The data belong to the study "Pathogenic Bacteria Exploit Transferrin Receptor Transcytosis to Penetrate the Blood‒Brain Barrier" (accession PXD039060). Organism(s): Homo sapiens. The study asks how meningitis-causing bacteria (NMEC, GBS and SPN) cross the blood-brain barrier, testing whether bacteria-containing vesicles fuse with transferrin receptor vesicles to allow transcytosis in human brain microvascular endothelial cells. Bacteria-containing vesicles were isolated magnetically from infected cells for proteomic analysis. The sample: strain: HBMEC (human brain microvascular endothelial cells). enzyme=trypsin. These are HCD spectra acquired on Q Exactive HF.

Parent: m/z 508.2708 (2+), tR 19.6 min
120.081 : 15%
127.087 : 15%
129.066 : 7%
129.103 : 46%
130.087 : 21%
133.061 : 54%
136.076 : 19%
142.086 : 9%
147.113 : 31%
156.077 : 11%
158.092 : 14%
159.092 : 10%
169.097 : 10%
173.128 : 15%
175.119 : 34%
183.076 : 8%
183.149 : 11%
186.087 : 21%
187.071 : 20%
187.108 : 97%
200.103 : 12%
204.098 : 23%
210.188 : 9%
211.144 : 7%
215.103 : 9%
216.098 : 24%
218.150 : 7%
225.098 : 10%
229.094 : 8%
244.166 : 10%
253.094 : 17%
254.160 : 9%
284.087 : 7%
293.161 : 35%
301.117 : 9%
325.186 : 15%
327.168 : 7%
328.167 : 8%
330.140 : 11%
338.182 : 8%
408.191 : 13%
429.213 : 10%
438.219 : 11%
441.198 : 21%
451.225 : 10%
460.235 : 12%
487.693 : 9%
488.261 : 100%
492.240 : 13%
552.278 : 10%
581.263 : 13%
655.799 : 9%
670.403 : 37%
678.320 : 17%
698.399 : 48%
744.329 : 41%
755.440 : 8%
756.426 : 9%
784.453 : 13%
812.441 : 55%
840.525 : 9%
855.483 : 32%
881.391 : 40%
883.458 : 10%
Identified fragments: 133.061 y1 +N; 204.098 y2 +A; 254.160 b2 +RP; 488.261 b4 +YA; 293.161 b5++ +P; 698.399 b6 +I; 812.441 b7 +N; 186.087 y2-H2O; 187.071 y2-NH3; 301.117 y3-NH3; 670.403 a6; 325.186 internal PIN; 429.213 internal PYAP; 136.076 Imm-Y
First choice: RPYAPINAN - 99%
Molecular formula: C45H70N14O13 | Monoisotopic mass: 1014.5247 Da | Share of listed intensity explained: 36% | Protein: Metastasis-associated protein MTA2 (MTA2, O94776) | Taxon: Homo sapiens | Stretches of unproven order: R1-P2, Y3-A4